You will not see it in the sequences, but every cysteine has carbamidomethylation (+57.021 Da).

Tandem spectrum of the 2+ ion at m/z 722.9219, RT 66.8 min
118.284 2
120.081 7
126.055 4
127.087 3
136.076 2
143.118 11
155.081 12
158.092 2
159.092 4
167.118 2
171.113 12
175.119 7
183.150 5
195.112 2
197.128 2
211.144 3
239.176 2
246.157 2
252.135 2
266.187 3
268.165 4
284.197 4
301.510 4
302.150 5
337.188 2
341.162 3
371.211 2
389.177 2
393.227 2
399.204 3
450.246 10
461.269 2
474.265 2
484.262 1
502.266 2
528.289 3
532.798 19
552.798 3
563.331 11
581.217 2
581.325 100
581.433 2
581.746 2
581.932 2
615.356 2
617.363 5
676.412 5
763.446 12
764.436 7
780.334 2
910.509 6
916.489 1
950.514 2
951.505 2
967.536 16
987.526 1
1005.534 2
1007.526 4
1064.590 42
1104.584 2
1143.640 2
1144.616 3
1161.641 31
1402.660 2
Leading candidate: GLLPPGFSLIGFAR
Confidence in the match: 0.85
Other candidates: GLLPPGFSLLGFAR, 0.15
The sequence fits with Ile and with Leu.
PTMs: none | Precursor mass error: +3.8 ppm | Backbone bonds with an ion: 12 of 13
Ion assignments for the leading candidate:
118.284 2 unknown
120.081 7 Imm-F
126.055 4 unknown
127.087 3 int(PG-CO)
136.076 2 unknown
143.118 11 a2
155.081 12 int(PG)
158.092 2 y1-NH3
159.092 4 unknown
167.118 2 int(PP-CO)
171.113 12 b2
175.119 7 y1
183.150 5 int(LP-CO)
195.112 2 int(PP)
197.128 2 unknown
211.144 3 int(LP)
239.176 2 unknown
246.157 2 y2
252.135 2 int(PPG)
266.187 3 b3-H2O
268.165 4 unknown
284.197 4 b3
301.510 4 unknown
302.150 5 int(PGF)
337.188 2 unknown
341.162 3 unknown
371.211 2 unknown
389.177 2 unknown
393.227 2 y3
399.204 3 int(PPGF)
450.246 10 y4
461.269 2 unknown
474.265 2 unknown
484.262 1 unknown
502.266 2 int(PGFSL)
528.289 3 unknown
532.798 19 y10²⁺
552.798 3 unknown
563.331 11 y5
581.217 2 unknown
581.325 100 y11²⁺
581.433 2 unknown
581.746 2 unknown
581.932 2 unknown
615.356 2 unknown
617.363 5 unknown
676.412 5 y6
763.446 12 y7
764.436 7 unknown
780.334 2 unknown
910.509 6 y8
916.489 1 unknown
950.514 2 y9-NH3
951.505 2 unknown
967.536 16 y9
987.526 1 unknown
1005.534 2 unknown
1007.526 4 unknown
1064.590 42 y10
1104.584 2 unknown
1143.640 2 y11-H2O
1144.616 3 y11-NH3
1161.641 31 y11
1402.660 2 unknown

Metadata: The sample was sourced from Streptomyces peucetius subsp. caesius. The sample was digested using trypsin. Instrument used: Q Exactive HF. Fragmentation used: HCD.